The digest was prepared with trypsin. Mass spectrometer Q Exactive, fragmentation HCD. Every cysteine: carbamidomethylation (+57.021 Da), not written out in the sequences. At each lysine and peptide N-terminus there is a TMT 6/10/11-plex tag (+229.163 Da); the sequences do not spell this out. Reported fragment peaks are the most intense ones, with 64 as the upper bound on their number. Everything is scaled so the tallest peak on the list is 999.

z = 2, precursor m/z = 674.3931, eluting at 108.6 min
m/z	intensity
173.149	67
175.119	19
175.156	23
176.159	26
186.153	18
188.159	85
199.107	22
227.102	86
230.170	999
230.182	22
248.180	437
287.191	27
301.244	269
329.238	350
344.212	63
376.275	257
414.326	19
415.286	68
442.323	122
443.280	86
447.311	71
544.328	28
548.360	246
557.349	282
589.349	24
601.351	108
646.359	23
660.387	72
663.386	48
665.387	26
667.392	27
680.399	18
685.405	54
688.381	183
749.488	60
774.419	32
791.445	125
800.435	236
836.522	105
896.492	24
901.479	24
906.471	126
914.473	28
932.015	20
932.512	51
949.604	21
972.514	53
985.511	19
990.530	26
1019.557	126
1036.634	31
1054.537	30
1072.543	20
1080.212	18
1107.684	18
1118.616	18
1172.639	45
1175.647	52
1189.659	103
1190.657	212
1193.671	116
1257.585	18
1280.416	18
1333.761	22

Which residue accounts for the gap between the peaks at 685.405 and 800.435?
It works out to 115.030, which fits aspartate (D) (residue mass 115.027).

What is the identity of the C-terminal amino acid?
Residue: lysine (K).

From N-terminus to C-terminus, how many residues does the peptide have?
Its length is 8 residues.

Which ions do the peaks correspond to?
376.275 is y1+, 447.311 is y2+, 548.360 is y3+, 663.386 is y4+, 791.445 is y5+, 906.471 is y6+, 1019.557 is y7+, 329.238 is b1+, 442.323 is b2+, 557.349 is b3+, 685.405 is b4+, 800.435 is b5+, 901.479 is b6+, 972.514 is b7+, 646.359 is y4-NH3+, 774.419 is y5-NH3+, 667.392 is b4-H2O+, 301.244 is a1+, 414.326 is a2+, 665.387 is p-H2O++, 230.170 is cleaved tag

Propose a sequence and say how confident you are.
#1 VIDQDTAK (confidence 90%)

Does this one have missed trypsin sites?
None present.